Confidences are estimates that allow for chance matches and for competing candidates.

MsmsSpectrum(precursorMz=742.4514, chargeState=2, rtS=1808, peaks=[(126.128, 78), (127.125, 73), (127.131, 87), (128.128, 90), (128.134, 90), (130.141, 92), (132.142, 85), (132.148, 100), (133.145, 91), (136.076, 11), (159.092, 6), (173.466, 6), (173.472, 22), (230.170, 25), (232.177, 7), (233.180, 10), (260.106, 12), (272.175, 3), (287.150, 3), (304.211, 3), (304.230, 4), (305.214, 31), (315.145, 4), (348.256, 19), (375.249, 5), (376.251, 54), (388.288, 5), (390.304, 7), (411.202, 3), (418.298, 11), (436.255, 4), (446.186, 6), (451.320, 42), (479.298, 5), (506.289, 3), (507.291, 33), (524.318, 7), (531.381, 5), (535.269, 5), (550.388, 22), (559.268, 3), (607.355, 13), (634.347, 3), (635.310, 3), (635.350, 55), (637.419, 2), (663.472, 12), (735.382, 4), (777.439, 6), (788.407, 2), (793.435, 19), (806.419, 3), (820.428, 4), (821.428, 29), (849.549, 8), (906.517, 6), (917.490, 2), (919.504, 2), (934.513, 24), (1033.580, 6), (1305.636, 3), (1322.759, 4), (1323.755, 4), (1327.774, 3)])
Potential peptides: {"[+304.2054]-AMQWLVK[+304.2054]": "99%"}
Share of listed intensity explained: 28%
Bonds covered: 6 of 6
From protein: Metacaspase-1 (MCA1, Q08601)
Residues the ladder does not order: none
Peak labels: imm(W) at 159.092, cleaved tag at 305.214, a1 at 348.256, b1 at 376.251, internal-MQW at 446.186, y1 at 451.320, a2 at 479.298, b2 at 507.291, y2 at 550.388, internal-MQWL at 559.268, a3 at 607.355, b3 at 635.350, y3 at 663.472, a4 at 793.435, b4 at 821.428, y4 at 849.549, a5 at 906.517, b5-NH3 at 917.490, b5 at 934.513, b6 at 1033.580

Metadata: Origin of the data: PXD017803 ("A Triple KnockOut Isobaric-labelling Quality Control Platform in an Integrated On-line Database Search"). Sample source (organism): Saccharomyces cerevisiae. The study presents a quality control platform for isobaric-tag (TMTpro) quantification built on a Triple Knock-Out yeast digest standard, in which knockout channels reveal ratio compression from ion interference. Labelled standard digests are acquired with different acquisition methods to compare interference and instrument performance. Digested with trypsin. Fragmentation was carried out by HCD.